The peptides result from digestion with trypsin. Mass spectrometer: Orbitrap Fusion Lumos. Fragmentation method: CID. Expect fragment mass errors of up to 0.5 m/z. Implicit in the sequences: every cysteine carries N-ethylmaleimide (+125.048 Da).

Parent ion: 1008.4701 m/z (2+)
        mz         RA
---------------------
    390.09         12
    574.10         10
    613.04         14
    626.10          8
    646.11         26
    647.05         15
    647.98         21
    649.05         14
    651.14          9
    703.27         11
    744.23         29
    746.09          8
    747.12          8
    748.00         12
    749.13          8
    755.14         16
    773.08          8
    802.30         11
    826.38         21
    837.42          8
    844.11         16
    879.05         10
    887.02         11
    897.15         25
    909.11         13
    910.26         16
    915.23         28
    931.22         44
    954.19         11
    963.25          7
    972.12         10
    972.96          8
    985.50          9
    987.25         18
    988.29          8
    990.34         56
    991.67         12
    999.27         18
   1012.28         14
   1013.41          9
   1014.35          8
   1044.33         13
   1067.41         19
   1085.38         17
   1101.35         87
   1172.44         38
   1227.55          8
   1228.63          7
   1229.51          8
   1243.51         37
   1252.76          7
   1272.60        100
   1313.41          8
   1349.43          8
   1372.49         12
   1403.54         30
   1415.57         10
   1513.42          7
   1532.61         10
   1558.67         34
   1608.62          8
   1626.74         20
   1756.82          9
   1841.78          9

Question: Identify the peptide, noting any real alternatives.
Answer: AGTEVGEEAAGLCEAIQSR
Est. probability: 0.99
Next best: none

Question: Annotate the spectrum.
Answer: 390.09 is y3, 574.10 is y5, 703.27 is y6, 931.22 is y7, 1044.33 is y8, 1101.35 is y9, 1172.44 is y10, 1243.51 is y11, 1372.49 is y12, 1558.67 is y14, 773.08 is b8, 844.11 is b9, 915.23 is b10, 972.12 is b11, 1085.38 is b12, 1313.41 is b13, 1513.42 is b15, 1626.74 is b16, 1841.78 is b18, 626.10 is b7-18, 755.14 is b8-18, 826.38 is b9-18, 897.15 is b10-18, 954.19 is b11-18, 1067.41 is b12-18, 1608.62 is b16-18, 999.27 is prec-18^2

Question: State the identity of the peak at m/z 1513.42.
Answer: The ion b15 gives the peak at m/z 1513.42; it corresponds to the first 15 residues (AGTEVGEEAAGLCEA), charge 1+.

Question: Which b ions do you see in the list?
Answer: b8, b9, b10, b11, b12, b13, b15, b16 and b18.